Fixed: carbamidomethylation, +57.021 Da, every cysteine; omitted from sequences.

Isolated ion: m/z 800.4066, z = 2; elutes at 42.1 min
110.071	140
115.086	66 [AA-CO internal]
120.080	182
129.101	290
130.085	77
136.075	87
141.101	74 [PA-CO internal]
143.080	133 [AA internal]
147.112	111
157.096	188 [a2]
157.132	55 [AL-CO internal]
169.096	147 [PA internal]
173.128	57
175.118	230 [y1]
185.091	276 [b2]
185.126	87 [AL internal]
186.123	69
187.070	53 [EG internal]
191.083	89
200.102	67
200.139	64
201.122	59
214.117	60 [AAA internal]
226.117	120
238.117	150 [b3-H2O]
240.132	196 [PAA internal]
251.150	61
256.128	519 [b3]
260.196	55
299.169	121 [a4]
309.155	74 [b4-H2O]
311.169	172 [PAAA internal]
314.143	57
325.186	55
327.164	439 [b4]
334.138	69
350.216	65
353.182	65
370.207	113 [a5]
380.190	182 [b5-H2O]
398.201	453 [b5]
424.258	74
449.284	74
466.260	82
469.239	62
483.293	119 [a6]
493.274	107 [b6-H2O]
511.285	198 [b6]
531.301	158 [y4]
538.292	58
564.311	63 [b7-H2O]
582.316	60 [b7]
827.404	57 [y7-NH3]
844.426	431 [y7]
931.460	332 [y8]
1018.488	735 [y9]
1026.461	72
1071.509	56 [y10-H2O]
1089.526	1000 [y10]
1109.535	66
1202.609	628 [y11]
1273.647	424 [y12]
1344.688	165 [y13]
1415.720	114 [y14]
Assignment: SPAAALASSPSEGWLR 0.99
Mods: none | Elemental formula: C70H110N20O23 | Monoisotopic mass: 1598.8053 Da | Precursor error: -4.1 ppm | Explained intensity: 78% | Backbone bonds with an ion: 10 of 15 | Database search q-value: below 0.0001 | Taxon: Homo sapiens | Order not fixed by the main ion series: S1-P2, P10-E12, G13-L15

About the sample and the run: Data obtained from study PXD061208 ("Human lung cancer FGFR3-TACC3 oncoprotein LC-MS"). organism=Homo sapiens. The study looks for interaction partners that may mediate oncogenesis driven by the FGFR3-TACC3 fusion in lung cancer. FLAG immunoprecipitates from A549 cells expressing FGFR3 or one of two FGFR3-TACC3 fusion variants (FTS, FTL) were analysed by label-free quantitative proteomics. Conditions of this sample: strain: A549; material: cell lysate immunoprecipitate; extract: anti-FLAG immunoprecipitation. For digestion, trypsin was used. Instrument = Orbitrap Exploris 480; fragmentation = HCD.